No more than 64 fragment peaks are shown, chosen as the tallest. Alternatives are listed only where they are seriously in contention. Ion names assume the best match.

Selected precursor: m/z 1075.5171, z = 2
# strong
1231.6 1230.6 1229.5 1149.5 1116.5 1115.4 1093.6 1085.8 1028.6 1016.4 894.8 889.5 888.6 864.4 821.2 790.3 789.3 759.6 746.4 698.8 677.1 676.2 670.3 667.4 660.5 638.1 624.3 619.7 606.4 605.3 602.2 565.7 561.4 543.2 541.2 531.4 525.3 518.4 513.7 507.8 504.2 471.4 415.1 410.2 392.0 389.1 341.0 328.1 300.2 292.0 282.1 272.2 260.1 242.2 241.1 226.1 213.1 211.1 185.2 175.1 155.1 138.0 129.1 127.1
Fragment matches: none made
Putative peptide: unidentified

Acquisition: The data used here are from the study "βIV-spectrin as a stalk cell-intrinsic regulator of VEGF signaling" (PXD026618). The analysed material came from Mus musculus. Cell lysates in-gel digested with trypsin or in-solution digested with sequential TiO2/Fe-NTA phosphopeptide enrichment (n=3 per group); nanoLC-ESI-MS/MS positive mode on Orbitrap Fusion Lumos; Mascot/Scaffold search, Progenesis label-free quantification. Recorded for this sample: material: endothelial cells. Data were collected on Orbitrap Fusion Lumos. Fragments were measured at unit resolution, so match them within 0.5 m/z.